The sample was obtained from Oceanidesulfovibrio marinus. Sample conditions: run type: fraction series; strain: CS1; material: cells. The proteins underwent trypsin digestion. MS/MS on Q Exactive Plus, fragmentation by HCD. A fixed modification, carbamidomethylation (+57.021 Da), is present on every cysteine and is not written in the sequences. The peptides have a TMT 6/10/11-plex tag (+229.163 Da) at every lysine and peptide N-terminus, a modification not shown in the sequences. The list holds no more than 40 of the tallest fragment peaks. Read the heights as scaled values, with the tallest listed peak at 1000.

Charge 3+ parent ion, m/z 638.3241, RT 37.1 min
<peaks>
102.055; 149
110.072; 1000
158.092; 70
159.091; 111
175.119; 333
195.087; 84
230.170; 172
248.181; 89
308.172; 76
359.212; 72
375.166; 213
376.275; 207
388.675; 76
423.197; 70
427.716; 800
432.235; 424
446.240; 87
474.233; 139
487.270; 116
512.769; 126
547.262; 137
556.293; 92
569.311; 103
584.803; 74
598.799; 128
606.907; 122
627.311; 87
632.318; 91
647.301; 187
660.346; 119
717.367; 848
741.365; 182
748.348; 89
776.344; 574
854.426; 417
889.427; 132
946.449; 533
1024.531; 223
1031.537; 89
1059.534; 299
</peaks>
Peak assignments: 102.06: imm E, 110.07: imm H, 158.09: y1-NH3, 159.09: imm W, 175.12: y1, 195.09: internal-HG, 230.17: tag ion, 308.17: internal-GLH, 359.21: b1, 423.20: internal-HGLD, 427.72: y7 2+, 432.24: y3, 487.27: b3, 512.77: y9 2+, 547.26: y4, 569.31: y10 2+, 598.80: b9 2+, 627.31: b10 2+, 632.32: p-H2O 3+, 647.30: b4, 660.35: y5, 717.37: y6, 741.37: b12 2+, 748.35: a5, 776.34: b5, 854.43: y7, 889.43: b6, 946.45: b7, 1024.53: y9, 1031.54: a8, 1059.53: b8
What it could be:
1. EAGCEIGLHGLDAWR: 0.99
PTMs: only the fixed ones
Calculated mass: 1911.9464 Da
Matched intensity: 88%
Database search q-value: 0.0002
Neutral mass: 1911.950 Da